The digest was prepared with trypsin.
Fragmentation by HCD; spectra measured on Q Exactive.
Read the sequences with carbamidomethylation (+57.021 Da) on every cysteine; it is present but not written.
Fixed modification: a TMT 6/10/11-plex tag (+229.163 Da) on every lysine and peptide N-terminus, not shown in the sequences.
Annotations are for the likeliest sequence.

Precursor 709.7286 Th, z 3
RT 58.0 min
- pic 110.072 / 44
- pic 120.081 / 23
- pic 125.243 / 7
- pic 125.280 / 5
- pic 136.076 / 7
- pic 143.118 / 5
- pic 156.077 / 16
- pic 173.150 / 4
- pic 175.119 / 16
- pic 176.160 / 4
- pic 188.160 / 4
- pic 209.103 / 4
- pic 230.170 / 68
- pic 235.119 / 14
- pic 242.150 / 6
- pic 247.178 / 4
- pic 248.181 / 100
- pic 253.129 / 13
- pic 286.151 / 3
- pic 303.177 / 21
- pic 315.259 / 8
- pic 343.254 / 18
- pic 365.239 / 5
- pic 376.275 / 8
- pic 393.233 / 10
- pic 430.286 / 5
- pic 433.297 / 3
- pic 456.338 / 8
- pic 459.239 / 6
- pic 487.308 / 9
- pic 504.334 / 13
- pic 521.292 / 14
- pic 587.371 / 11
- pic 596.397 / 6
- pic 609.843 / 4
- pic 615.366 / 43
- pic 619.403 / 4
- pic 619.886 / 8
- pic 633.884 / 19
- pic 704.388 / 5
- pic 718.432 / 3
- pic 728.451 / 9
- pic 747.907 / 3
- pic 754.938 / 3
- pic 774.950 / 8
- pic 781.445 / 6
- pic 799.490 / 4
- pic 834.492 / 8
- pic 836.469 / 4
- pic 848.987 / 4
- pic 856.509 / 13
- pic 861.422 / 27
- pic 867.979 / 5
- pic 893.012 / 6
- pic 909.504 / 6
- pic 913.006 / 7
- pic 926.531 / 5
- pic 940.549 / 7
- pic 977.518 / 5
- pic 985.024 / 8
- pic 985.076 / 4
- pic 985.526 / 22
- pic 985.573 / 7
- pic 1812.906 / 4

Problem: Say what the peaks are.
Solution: y1 +R 175.119, y2 +Q 303.177, y7 861.422, y8++ +K 609.843, y12++ 867.979, b1 +Y 393.233, b2 +Q 521.292, b4 +LF 781.445, b5 +Q 909.504, b6++ +K 633.884, b9++ +PAN 774.950, b11++ +FE 913.006, y2-NH3 286.151, a1 365.239, immonium F 120.081, immonium Y 136.076, whole tag 230.170

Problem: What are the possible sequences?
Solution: YQLFQKPANFEQR (near certain, 99%)

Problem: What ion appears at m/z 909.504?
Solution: m/z 909.504, ion b5, the first 5 residues (YQLFQ), charge 1+.